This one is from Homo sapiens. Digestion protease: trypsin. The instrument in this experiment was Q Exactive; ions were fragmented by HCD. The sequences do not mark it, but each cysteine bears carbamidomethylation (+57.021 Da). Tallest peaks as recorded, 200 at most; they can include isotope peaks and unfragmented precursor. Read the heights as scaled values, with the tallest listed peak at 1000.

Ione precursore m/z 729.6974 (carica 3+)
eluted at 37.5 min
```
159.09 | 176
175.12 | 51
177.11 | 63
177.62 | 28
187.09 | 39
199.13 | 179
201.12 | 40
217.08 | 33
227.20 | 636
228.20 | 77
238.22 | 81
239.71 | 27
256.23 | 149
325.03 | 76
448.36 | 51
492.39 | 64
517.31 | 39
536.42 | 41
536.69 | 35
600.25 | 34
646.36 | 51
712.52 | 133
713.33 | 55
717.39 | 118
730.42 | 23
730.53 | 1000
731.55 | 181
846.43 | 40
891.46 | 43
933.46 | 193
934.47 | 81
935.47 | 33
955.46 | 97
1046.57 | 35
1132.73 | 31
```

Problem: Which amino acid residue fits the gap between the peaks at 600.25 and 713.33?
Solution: Measured gap 113.08 versus residue mass 113.08: a match to leucine or isoleucine (L/I).

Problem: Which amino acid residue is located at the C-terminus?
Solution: R, arginine.

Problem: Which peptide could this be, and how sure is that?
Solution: {"DTVHM(ox)LLEWLSEAEQTLR": "very strong, 99%"}

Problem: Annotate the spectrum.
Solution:
  175.12 y1
  517.31 y4
  646.36 y5
  717.39 y6
  846.43 y7
  933.46 y8
  1046.57 y9
  217.08 b2
  600.25 b5
  713.33 b6
  955.46 b8
  891.46 b8-CH4SO
  159.09 immonium W
  934.47 y8 M+1
  935.47 y8 M+2

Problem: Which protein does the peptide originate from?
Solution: Microtubule-actin cross-linking factor 1, isoforms 6/7 (MACF1, O94854), residues 2903 to 2920.

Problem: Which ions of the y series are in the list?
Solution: y1, y4, y5, y6, y7, y8 and y9.

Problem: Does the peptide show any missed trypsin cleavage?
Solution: None present.

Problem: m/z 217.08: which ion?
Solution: The signal at m/z 217.08 is annotated b2: the first 2 residues (DT), charge 1+.